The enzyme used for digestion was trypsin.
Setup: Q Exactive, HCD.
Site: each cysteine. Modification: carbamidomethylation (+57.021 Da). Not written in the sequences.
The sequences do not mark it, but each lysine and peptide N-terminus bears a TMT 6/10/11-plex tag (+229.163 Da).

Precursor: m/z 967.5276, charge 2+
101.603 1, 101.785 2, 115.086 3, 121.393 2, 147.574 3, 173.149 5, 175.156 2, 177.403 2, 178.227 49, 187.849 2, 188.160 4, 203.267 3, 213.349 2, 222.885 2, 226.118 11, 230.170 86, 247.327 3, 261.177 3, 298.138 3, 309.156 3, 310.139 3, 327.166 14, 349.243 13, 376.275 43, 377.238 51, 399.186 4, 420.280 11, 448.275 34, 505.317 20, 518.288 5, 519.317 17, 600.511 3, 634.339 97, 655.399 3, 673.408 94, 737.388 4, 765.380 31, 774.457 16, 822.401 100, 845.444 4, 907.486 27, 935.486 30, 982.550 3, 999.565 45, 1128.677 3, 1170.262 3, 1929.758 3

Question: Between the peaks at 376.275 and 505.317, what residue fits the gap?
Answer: A gap of 129.042 fits glutamate (E), residue mass 129.043.

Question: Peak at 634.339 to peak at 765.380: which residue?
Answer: Observed 131.041, residue mass 131.040, matched to methionine (M).

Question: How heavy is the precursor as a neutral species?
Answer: Using (m/z − 1.00728) × 2, the mass is 1933.041 Da.

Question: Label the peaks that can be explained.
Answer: 226.118 [int. PQ], 230.170 [whole tag], 298.138 [int. PAE], 309.156 [int. PQT-18], 327.166 [int. PQT], 349.243 [a1], 376.275 [y1], 377.238 [b1], 399.186 [int. TPAE], 420.280 [a2], 448.275 [b2], 505.317 [y2], 519.317 [b3], 634.339 [b4], 655.399 [y4-18], 673.408 [y4], 737.388 [a5], 765.380 [b5], 774.457 [y5], 822.401 [b6], 907.486 [a7], 935.486 [b7], 999.565 [y7]

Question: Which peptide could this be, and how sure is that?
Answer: FAADMGIPQTPAEK (0.99)